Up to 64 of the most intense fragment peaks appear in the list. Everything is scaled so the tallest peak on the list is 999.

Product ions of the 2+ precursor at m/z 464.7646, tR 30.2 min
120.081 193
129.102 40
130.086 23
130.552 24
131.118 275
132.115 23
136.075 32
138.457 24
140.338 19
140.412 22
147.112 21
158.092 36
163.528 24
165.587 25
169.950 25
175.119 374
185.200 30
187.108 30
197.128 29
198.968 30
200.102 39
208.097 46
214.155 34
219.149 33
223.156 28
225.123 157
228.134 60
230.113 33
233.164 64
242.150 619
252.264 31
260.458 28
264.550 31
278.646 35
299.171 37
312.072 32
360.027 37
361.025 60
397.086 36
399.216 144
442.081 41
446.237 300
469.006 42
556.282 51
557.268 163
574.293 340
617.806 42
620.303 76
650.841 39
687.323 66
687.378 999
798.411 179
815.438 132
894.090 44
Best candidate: IQIQGVDR
Confidence: 99%
Mods: none; Elemental formula: C39H69N13O13; Explained intensity: 67%; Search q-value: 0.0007; Protein: UDP-N-acetylglucosamine 1-carboxyvinyltransferase (murA, A0A2K8U2R0); Protein's organism: Candidatus Thiodictyon; Precursor neutral mass: 927.515 Da
Assigned peaks:
120.081 193 unknown
129.102 40 unknown
130.086 23 unknown
130.552 24 unknown
131.118 275 unknown
132.115 23 unknown
136.075 32 unknown
138.457 24 unknown
140.338 19 unknown
140.412 22 unknown
147.112 21 unknown
158.092 36 y1-NH3
163.528 24 unknown
165.587 25 unknown
169.950 25 unknown
175.119 374 y1
185.200 30 unknown
187.108 30 unknown
197.128 29 unknown
198.968 30 unknown
200.102 39 unknown
208.097 46 unknown
214.155 34 a2
219.149 33 unknown
223.156 28 unknown
225.123 157 b2-NH3
228.134 60 unknown
230.113 33 unknown
233.164 64 unknown
242.150 619 b2
252.264 31 unknown
260.458 28 unknown
264.550 31 unknown
278.646 35 y5-H2O++
299.171 37 IQG internal
312.072 32 unknown
360.027 37 unknown
361.025 60 unknown
397.086 36 unknown
399.216 144 y7-H2O++
442.081 41 unknown
446.237 300 y4
469.006 42 unknown
556.282 51 y5-H2O
557.268 163 y5-NH3
574.293 340 y5
617.806 42 unknown
620.303 76 unknown
650.841 39 unknown
687.323 66 unknown
687.378 999 y6
798.411 179 y7-NH3
815.438 132 y7
894.090 44 unknown

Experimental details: In terms of species, the sample is from Candidatus Thiodictyon syntrophicum str. Cad16. The sample: strain: Cad16T; genome: GCA_002813775.1; material: cells from in situ dialysis bag culture; medium: autotrophic Pfennig's medium II; setting: Lake Cadagno chemocline, in situ. Enzymatic digestion was performed using trypsin. Acquired on Q Exactive with HCD.